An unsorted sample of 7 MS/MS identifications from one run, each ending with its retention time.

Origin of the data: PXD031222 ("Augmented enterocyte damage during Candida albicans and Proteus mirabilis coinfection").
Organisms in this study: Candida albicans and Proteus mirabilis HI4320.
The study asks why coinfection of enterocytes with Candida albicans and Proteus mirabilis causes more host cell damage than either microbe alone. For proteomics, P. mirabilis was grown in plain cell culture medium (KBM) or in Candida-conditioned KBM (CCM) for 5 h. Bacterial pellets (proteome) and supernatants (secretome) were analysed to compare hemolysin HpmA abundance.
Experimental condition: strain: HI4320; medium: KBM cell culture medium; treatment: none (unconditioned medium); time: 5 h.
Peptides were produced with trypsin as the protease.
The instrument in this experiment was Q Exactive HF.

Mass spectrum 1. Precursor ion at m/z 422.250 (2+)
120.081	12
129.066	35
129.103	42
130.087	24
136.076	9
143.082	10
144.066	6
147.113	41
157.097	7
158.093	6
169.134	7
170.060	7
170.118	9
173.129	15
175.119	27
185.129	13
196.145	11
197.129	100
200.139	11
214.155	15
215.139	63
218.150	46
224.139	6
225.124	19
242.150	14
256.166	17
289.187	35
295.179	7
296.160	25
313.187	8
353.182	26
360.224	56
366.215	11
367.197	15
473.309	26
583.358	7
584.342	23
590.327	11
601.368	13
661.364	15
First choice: EIQIAAAK (confidence 0.99)
Ions assigned:
120.081	12	n/a
129.066	35	n/a
129.103	42	y1-H2O
130.087	24	y1-NH3
136.076	9	n/a
143.082	10	AA internal
144.066	6	n/a
147.113	41	y1
157.097	7	n/a
158.093	6	n/a
169.134	7	n/a
170.060	7	n/a
170.118	9	n/a
173.129	15	n/a
175.119	27	n/a
185.129	13	IA internal
196.145	11	n/a
197.129	100	n/a
200.139	11	y2-H2O
214.155	15	IQ-CO internal
215.139	63	a2
218.150	46	y2
224.139	6	n/a
225.124	19	b2-H2O
242.150	14	IQ internal
256.166	17	IAA internal
289.187	35	y3
295.179	7	n/a
296.160	25	n/a
313.187	8	QIA internal
353.182	26	b3-H2O
360.224	56	y4
366.215	11	n/a
367.197	15	n/a
473.309	26	y5
583.358	7	n/a
584.342	23	y6-NH3
590.327	11	n/a
601.368	13	y6
661.364	15	n/a
RT: 24.8 min

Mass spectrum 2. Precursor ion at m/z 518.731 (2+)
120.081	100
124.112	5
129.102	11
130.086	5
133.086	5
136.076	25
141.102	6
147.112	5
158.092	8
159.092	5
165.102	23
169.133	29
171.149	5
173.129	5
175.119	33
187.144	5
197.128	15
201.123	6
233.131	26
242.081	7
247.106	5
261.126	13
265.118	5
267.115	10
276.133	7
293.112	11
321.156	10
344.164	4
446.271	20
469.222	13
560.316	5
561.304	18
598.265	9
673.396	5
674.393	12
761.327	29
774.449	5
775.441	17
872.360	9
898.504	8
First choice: FQYEMYR (confidence 0.99)
Ions assigned:
120.081	100	imm. F
124.112	5	n/a
129.102	11	n/a
130.086	5	n/a
133.086	5	n/a
136.076	25	imm. Y
141.102	6	n/a
147.112	5	n/a
158.092	8	y1-NH3
159.092	5	n/a
165.102	23	n/a
169.133	29	n/a
171.149	5	n/a
173.129	5	n/a
175.119	33	y1
187.144	5	n/a
197.128	15	n/a
201.123	6	n/a
233.131	26	n/a
242.081	7	n/a
247.106	5	n/a
261.126	13	n/a
265.118	5	YE-CO internal
267.115	10	n/a
276.133	7	b2
293.112	11	YE internal
321.156	10	y2-NH3
344.164	4	n/a
446.271	20	n/a
469.222	13	y3
560.316	5	n/a
561.304	18	n/a
598.265	9	y4
673.396	5	n/a
674.393	12	n/a
761.327	29	y5
774.449	5	n/a
775.441	17	n/a
872.360	9	y6-NH3
898.504	8	n/a
Probable second peptide in the scan: M[+15.9949]LTINATVR (2+), giving b2 261.126, y4 446.271, y5 560.316, y6 673.396, y7 774.449
RT: 49.0 min

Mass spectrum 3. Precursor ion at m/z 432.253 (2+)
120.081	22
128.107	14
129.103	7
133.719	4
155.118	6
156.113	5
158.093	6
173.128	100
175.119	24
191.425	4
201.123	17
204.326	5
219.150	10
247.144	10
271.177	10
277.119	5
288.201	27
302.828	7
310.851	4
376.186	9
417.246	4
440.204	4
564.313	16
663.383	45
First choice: TVVFEIR (confidence 0.99)
Ions assigned:
120.081	22	imm. F
128.107	14	n/a
129.103	7	n/a
133.719	4	n/a
155.118	6	n/a
156.113	5	n/a
158.093	6	y1-NH3
173.128	100	a2
175.119	24	y1
191.425	4	n/a
201.123	17	b2
204.326	5	n/a
219.150	10	VF-CO internal
247.144	10	VF internal
271.177	10	y2-NH3
277.119	5	FE internal
288.201	27	y2
302.828	7	n/a
310.851	4	n/a
376.186	9	VFE internal
417.246	4	y3
440.204	4	n/a
564.313	16	y4
663.383	45	y5
RT: 59.7 min

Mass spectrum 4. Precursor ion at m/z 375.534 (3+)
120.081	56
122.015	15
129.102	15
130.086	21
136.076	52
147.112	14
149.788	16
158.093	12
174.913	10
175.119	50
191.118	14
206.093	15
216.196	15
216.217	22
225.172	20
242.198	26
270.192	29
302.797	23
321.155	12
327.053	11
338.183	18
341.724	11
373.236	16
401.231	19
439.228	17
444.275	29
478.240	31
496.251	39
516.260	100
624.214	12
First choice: RLMDLGTYR (confidence 0.99)
Ions assigned:
120.081	56	n/a
122.015	15	n/a
129.102	15	n/a
130.086	21	n/a
136.076	52	imm. Y
147.112	14	n/a
149.788	16	n/a
158.093	12	y1-NH3
174.913	10	n/a
175.119	50	y1
191.118	14	n/a
206.093	15	n/a
216.196	15	n/a
216.217	22	n/a
225.172	20	n/a
242.198	26	a2
270.192	29	b2
302.797	23	n/a
321.155	12	y2-NH3
327.053	11	n/a
338.183	18	y2
341.724	11	n/a
373.236	16	a3
401.231	19	b3
439.228	17	y3
444.275	29	n/a
478.240	31	y4-H2O
496.251	39	y4
516.260	100	b4
624.214	12	n/a
RT: 44.3 min

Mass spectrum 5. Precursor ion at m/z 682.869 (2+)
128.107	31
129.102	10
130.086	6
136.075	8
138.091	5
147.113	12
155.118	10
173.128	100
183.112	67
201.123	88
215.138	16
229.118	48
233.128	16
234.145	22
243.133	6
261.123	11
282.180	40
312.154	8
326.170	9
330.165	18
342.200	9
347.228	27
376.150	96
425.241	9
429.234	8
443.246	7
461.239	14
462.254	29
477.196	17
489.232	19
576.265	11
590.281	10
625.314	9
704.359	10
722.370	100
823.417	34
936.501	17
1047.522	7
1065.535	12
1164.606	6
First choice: VTVELTPYDLSK (confidence 0.99)
Ions assigned:
128.107	31	n/a
129.102	10	y1-H2O
130.086	6	y1-NH3
136.075	8	imm. Y
138.091	5	n/a
147.113	12	y1
155.118	10	n/a
173.128	100	a2
183.112	67	b2-H2O
201.123	88	b2
215.138	16	LT internal
229.118	48	VE internal
233.128	16	PY-CO internal
234.145	22	y2
243.133	6	EL internal
261.123	11	PY internal
282.180	40	b3-H2O
312.154	8	TVE-H2O internal
326.170	9	n/a
330.165	18	TVE internal
342.200	9	VEL internal
347.228	27	y3
376.150	96	PYD internal
425.241	9	n/a
429.234	8	b4
443.246	7	TVEL internal
461.239	14	n/a
462.254	29	y4
477.196	17	TPYD internal
489.232	19	PYDL internal
576.265	11	PYDLS internal
590.281	10	n/a
625.314	9	y5
704.359	10	y6-H2O
722.370	100	y6
823.417	34	y7
936.501	17	y8
1047.522	7	n/a
1065.535	12	y9
1164.606	6	y10
RT: 97.3 min

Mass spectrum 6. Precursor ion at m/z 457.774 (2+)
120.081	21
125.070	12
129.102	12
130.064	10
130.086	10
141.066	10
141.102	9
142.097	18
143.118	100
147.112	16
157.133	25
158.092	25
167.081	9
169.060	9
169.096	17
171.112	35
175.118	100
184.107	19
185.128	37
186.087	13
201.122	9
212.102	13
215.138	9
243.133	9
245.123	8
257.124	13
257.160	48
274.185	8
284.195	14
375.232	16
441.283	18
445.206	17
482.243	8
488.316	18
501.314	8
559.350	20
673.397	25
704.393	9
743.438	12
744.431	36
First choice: GIANALISR (confidence 0.99)
Ions assigned:
120.081	21	n/a
125.070	12	n/a
129.102	12	n/a
130.064	10	n/a
130.086	10	n/a
141.066	10	n/a
141.102	9	n/a
142.097	18	n/a
143.118	100	a2
147.112	16	n/a
157.133	25	IA-CO internal
158.092	25	y1-NH3
167.081	9	n/a
169.060	9	n/a
169.096	17	n/a
171.112	35	b2
175.118	100	y1
184.107	19	n/a
185.128	37	IA internal
186.087	13	AN internal
201.122	9	IS internal
212.102	13	n/a
215.138	9	n/a
243.133	9	n/a
245.123	8	y2-NH3
257.124	13	ANA internal
257.160	48	n/a
274.185	8	n/a
284.195	14	n/a
375.232	16	y3
441.283	18	n/a
445.206	17	n/a
482.243	8	n/a
488.316	18	y4
501.314	8	n/a
559.350	20	y5
673.397	25	y6
704.393	9	n/a
743.438	12	n/a
744.431	36	y7
RT: 48.4 min

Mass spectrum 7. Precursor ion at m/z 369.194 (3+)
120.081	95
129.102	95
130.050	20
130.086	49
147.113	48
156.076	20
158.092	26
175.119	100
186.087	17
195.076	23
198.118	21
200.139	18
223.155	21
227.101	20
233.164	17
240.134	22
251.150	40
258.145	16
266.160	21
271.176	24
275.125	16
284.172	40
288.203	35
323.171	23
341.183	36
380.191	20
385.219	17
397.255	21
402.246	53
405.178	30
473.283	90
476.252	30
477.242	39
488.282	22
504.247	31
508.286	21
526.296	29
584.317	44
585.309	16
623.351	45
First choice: KEM[+15.9949]VEANLR (confidence 0.99)
Ions assigned:
120.081	95	n/a
129.102	95	n/a
130.050	20	n/a
130.086	49	n/a
147.113	48	n/a
156.076	20	n/a
158.092	26	y1-NH3
175.119	100	y1
186.087	17	n/a
195.076	23	n/a
198.118	21	n/a
200.139	18	n/a
223.155	21	n/a
227.101	20	n/a
233.164	17	n/a
240.134	22	b2-H2O
251.150	40	n/a
258.145	16	b2
266.160	21	n/a
271.176	24	y2-NH3
275.125	16	n/a
284.172	40	n/a
288.203	35	y2
323.171	23	n/a
341.183	36	b3-CH4SO
380.191	20	n/a
385.219	17	y3-NH3
397.255	21	n/a
402.246	53	y3
405.178	30	b3
473.283	90	y4
476.252	30	a4
477.242	39	n/a
488.282	22	n/a
504.247	31	b4
508.286	21	n/a
526.296	29	n/a
584.317	44	y5-H2O
585.309	16	n/a
623.351	45	n/a
RT: 18.8 min